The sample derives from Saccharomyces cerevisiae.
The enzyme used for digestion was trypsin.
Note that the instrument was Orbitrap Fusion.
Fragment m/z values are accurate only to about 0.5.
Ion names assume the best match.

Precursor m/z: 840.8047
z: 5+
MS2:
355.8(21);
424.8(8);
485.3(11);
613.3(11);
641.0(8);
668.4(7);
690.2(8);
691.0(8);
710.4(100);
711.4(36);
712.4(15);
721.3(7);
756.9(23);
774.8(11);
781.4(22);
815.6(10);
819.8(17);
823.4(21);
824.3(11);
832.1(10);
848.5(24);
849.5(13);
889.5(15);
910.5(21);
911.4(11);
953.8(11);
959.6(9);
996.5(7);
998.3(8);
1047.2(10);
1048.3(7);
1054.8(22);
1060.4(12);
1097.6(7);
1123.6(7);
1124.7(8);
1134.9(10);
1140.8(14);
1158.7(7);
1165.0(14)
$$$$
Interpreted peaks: y3 +FYR at 485.3, y4 +Q at 613.3, y5 +P at 710.4, y5 2+ at 355.8, y6 +A at 781.4, y7 +E at 910.5, y15 2+ at 889.5, y18 2+ +SNE at 1054.8, b19 2+ at 1047.2, b30 3+ at 1097.6, b31 3+ +E at 1140.8, y14 2+ or y22 3+ at 832.1, y5 13C at 711.4, y7 13C at 911.4
Leading candidate: NPFNKPNIETGENHN[Deamidated]GQSISNEN[Deamidated]DVKPISIEAPQFYR
Confidence in the match: 20%
Could also be: N[Deamidated]PFNKPNIETGENHNGQSISNEN[Deamidated]DVKPISIEAPQFYR (confidence 10%); NPFNKPNIETGENHN[Deamidated]GQSISN[Deamidated]ENDVKPISIEAPQFYR (confidence 5%); NPFN[Deamidated]KPNIETGENHNGQSISNEN[Deamidated]DVKPISIEAPQFYR (confidence 5%)
The site of the modification is ambiguous.
Observed mass: 4198.987 Da